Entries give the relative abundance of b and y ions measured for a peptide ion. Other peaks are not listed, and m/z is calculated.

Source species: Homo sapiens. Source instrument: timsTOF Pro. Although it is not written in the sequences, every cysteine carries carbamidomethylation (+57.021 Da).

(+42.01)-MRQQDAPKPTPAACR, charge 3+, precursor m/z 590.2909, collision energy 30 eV
351.155,"78" (b(5)^2+)
386.674,"70" (b(6)^2+)
499.248,"62" (b(8)^2+)
586.277,"59" (b(4))
592.298,"100" (y(11)^2+)
656.327,"87" (y(12)^2+)
772.341,"18" (b(6))
772.377,"20" (y(7))
869.393,"13" (b(7))
997.488,"70" (b(8))
997.525,"39" (y(9))

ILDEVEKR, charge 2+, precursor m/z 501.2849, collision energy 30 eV
303.214,"46" (y(2))
432.257,"24" (y(3))
471.245,"31" (b(4))
531.325,"17" (y(4))
660.367,"57" (y(5))
775.394,"100" (y(6))
827.451,"29" (b(7))
888.479,"50" (y(7))

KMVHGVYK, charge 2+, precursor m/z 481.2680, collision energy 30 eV
310.176,"53" (y(2))
466.266,"28" (y(4))
496.270,"47" (b(4))
553.292,"100" (b(5))
603.325,"24" (y(5))
652.360,"31" (b(6))
702.393,"23" (y(6))
833.434,"24" (y(7))

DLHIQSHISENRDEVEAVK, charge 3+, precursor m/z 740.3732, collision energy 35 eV
246.181,"72" (y(2))
317.218,"49" (y(3))
366.177,"57" (b(3))
416.209,"73" (b(7)^2+)
446.261,"54" (y(4))
472.751,"32" (b(8)^2+)
479.261,"52" (b(4))
530.275,"48" (y(9)^2+)
607.320,"39" (b(5))
694.352,"12" (b(6))
763.384,"51" (y(13)^2+)
806.900,"50" (y(14)^2+)
831.411,"30" (b(7))
870.929,"100" (y(15)^2+)
887.429,"45" (b(15)^2+)
927.471,"37" (y(16)^2+)
944.495,"38" (b(8))
951.951,"68" (b(16)^2+)
987.469,"52" (b(17)^2+)
996.001,"42" (y(17)^2+)
1037.003,"44" (b(18)^2+)
1188.585,"14" (y(10))
1275.618,"30" (y(11))

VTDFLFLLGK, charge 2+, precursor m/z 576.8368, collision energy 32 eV
204.134,"100" (y(2))
577.371,"26" (y(5))
690.455,"67" (y(6))
837.523,"21" (y(7))
952.550,"29" (y(8))
1053.598,"49" (y(9))

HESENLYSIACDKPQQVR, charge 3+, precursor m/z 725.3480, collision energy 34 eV
267.109,"8" (b(2))
274.187,"6" (y(2))
299.117,"3" (b(5)^2+)
314.182,"7" (y(5)^2+)
354.141,"12" (b(3))
355.659,"7" (b(6)^2+)
378.230,"8" (y(6)^2+)
402.246,"19" (y(3))
435.743,"12" (y(7)^2+)
437.190,"7" (b(7)^2+)
480.707,"10" (b(8)^2+)
483.183,"11" (b(4))
515.759,"10" (y(8)^2+)
530.305,"13" (y(4))
537.249,"10" (b(9)^2+)
551.277,"16" (y(9)^2+)
572.767,"3" (b(10)^2+)
597.226,"43" (b(5))
607.819,"3" (y(10)^2+)
627.357,"100" (y(5))
651.335,"20" (y(11)^2+)
652.782,"4" (b(11)^2+)
710.296,"17" (b(12)^2+)
710.310,"38" (b(6))
732.867,"11" (y(12)^2+)
755.452,"22" (y(6))
774.343,"5" (b(13)^2+)
789.409,"3" (y(13)^2+)
822.870,"4" (b(14)^2+)
846.430,"7" (y(14)^2+)
870.479,"12" (y(7))
873.374,"23" (b(7))
886.899,"3" (b(15)^2+)
910.952,"3" (y(15)^2+)
950.928,"4" (b(16)^2+)
954.468,"24" (y(16)^2+)
960.406,"14" (b(8))
1000.463,"3" (b(17)^2+)
1018.989,"18" (y(17)^2+)
1030.510,"30" (y(8))
1073.490,"6" (b(9))
1101.547,"23" (y(9))
1144.527,"5" (b(10))
1214.631,"7" (y(10))
1301.663,"8" (y(11))
1304.558,"3" (b(11))
1419.584,"5" (b(12))
1464.726,"3" (y(12))
1547.679,"3" (b(13))
1577.810,"3" (y(13))

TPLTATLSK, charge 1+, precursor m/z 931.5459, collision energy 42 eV
448.277,"8" (y(4))
484.277,"100" (b(5))
585.324,"70" (b(6))
620.361,"47" (y(6))
785.440,"73" (b(8))
830.498,"75" (y(8))

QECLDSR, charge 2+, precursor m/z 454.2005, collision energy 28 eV
262.151,"33" (y(2))
377.178,"96" (y(3))
490.262,"100" (y(4))
650.293,"60" (y(5))
779.335,"34" (y(6))

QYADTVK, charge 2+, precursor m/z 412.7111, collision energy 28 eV
246.181,"52" (y(2))
347.229,"51" (y(3))
462.256,"68" (y(4))
533.293,"100" (y(5))
579.241,"36" (b(5))
696.356,"48" (y(6))

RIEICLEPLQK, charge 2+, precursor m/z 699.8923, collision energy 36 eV
275.171,"72" (y(2))
399.235,"100" (b(3))
512.319,"90" (b(4))
614.351,"46" (y(5))
672.350,"53" (b(5))
785.434,"84" (b(6))
914.476,"81" (b(7))
1124.613,"63" (b(9))
1252.672,"18" (b(10))

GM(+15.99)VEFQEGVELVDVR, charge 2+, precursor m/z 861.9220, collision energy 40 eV
205.064,"100" (b(2))
304.133,"95" (b(3))
389.214,"58" (y(3))
433.175,"83" (b(4))
488.283,"73" (y(4))
580.244,"40" (b(5))
601.367,"38" (y(5))
708.302,"57" (b(6))
730.409,"84" (y(6))
829.478,"46" (y(7))
837.345,"60" (b(7))
886.499,"65" (y(8))
993.435,"18" (b(9))
1015.542,"94" (y(9))
1143.600,"68" (y(10))
1290.669,"40" (y(11))
1449.657,"7" (b(13))

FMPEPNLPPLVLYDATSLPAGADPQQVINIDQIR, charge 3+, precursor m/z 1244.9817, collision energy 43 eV
531.289,"15" (y(4))
644.373,"79" (y(5))
758.416,"100" (y(6))
829.391,"75" (b(7))
867.960,"93" (y(16)^2+)
871.500,"76" (y(7))
970.568,"67" (y(8))
1566.340,"29" (y(29)^2+)